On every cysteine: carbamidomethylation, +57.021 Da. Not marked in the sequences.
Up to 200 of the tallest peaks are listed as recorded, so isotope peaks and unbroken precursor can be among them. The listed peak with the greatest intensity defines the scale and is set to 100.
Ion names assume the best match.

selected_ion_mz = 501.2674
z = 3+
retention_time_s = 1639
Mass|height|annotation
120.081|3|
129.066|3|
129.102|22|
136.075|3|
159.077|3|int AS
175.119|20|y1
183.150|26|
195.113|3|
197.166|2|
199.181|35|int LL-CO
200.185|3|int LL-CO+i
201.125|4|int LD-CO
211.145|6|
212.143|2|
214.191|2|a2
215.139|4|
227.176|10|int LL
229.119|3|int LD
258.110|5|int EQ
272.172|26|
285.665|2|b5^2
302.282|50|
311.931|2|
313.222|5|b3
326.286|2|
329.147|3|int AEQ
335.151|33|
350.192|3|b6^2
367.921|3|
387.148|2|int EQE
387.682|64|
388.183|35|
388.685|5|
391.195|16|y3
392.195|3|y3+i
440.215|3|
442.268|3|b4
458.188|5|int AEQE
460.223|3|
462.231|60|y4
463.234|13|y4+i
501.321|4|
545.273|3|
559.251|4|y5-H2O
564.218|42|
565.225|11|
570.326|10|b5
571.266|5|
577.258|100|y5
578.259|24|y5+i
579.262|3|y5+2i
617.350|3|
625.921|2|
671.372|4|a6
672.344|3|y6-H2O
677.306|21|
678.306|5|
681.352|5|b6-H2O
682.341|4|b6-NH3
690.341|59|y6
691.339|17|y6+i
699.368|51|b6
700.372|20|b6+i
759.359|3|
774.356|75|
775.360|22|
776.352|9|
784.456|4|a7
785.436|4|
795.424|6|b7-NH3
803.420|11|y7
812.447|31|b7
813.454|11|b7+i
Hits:
- KIAEQELLDASER: 0.99
Formula: C63H108N18O24 | Explained intensity: 53% | Backbone bonds with an ion: 9 of 12

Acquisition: Species sampled: Homo sapiens. Sample conditions: material: sural nerve. Proteolytic enzyme: trypsin. The instrument was Q Exactive HF, and the fragmentation method was HCD.